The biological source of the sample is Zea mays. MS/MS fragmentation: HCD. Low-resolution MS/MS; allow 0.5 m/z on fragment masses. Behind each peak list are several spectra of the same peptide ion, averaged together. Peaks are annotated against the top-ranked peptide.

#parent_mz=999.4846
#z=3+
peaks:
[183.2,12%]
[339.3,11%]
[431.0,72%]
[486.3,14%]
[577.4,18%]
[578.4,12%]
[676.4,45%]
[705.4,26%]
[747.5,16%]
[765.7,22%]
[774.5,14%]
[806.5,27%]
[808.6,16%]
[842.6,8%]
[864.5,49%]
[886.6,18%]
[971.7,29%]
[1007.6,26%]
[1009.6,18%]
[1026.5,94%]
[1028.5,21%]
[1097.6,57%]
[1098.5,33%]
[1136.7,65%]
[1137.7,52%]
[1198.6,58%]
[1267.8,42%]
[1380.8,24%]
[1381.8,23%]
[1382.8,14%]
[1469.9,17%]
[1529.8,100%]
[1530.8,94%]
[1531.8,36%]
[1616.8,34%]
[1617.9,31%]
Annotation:
* 705.4 = y6
* 806.5 = y7 +T
* 1026.5 = y9 +YG
* 1097.6 = y10 +A
* 1198.6 = y11 +T
* 1529.8 = y14 +PSF
* 765.7 = y14++
* 1616.8 = y15 +S
* 577.4 = b6
* 676.4 = b7 +V
* 431.0 = b9++ +LA
* 1007.6 = b10 +F
* 1136.7 = b11 +E
* 1267.8 = b12 +M
* 1380.8 = b13 +L
* 1009.6 = y9-NH3
* 842.6 = b9-H2O
* 1098.5 = y10 iso1
* 1137.7 = b11 iso1
* 1381.8 = b13 iso1
* 1530.8 = y14 iso1
* 1617.9 = y15 iso1
Putative IDs:
1) HLPTGAVLAFEMLSPSFTAYGTC(+57.02)NAANR (0.90)
Modifications: carbamidomethylation on C23; Molecular formula: C132H202N36O40S2; Calculated monoisotopic mass: 2995.4320 Da; Cleavages seen: 13 of 27